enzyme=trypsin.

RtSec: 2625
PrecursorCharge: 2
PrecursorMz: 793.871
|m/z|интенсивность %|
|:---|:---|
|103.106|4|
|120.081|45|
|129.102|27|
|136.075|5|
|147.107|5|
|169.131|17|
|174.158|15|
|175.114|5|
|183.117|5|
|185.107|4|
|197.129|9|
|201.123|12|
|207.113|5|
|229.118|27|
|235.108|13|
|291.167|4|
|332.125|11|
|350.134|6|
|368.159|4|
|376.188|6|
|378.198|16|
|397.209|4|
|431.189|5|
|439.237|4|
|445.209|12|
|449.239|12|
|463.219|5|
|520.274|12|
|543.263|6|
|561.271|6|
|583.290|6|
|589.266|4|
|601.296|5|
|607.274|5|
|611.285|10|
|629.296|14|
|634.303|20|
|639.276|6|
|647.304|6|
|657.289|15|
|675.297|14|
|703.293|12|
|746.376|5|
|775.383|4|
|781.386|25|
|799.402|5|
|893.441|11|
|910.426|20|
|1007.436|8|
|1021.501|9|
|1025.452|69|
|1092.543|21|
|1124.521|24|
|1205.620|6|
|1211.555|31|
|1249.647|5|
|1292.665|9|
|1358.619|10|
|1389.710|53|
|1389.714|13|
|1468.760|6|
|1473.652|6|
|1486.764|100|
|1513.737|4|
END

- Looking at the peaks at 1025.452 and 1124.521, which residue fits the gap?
  Gap of 99.069 observed, consistent with residue mass 99.068 for valine (V).

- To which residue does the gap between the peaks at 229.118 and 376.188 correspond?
  The residue matching the gap of 147.070 is phenylalanine (F), residue mass 147.068.

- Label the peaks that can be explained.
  [(120.081, "immonium F"), (129.102, "y1-H2O+"), (201.123, "a2+"), (229.118, "b2+"), (291.167, "y3+"), (332.125, "int(DFS-H2O)"), (350.134, "int(DFS)"), (376.188, "b3+"), (378.198, "y4+"), (445.209, "b4-H2O+"), (449.239, "y5+"), (463.219, "b4+"), (520.274, "y6+"), (781.386, "y8+"), (910.426, "y9+"), (1007.436, "y10-H2O+"), (1025.452, "y10+"), (1124.521, "y11+"), (1211.555, "y12+"), (1358.619, "y13+"), (1473.652, "y14+")]

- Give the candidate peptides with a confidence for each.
  IDFSVDEFNAASGSK - 0.99

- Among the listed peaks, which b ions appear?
  b2, b3 and b4.